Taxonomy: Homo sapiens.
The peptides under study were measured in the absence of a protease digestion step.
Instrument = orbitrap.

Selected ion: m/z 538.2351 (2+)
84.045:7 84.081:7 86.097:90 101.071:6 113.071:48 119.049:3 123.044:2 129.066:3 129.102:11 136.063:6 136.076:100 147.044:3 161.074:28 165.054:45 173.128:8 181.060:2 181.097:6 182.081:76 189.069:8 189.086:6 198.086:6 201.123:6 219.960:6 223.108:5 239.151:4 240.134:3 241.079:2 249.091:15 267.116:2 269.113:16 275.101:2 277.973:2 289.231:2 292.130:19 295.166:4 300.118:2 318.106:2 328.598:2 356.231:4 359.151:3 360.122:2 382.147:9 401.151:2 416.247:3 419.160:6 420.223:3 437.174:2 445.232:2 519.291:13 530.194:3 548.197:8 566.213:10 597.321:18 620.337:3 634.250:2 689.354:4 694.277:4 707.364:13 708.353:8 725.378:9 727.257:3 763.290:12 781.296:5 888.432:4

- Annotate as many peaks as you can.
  {"y1": 182.081, "y2": 295.166, "b2": 249.091, "b4": 437.174, "b5": 566.213, "b6": 694.277, "b7": 781.296, "b4-H2O": 419.160, "b5-H2O": 548.197, "b7-H2O": 763.290, "internal SL-CO": 173.128, "internal TS": 189.086, "internal SL": 201.123, "E-H2O immonium": 84.045, "L/I immonium": 86.097, "Q immonium": 101.071, "Y immonium": 136.076}

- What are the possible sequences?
  M(+15.99)TSTEQSLY
Match confidence: 0.99
Also possible: n/a

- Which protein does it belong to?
  Protein GREB1 (GREB1, Q4ZG55), residues 1303 to 1311.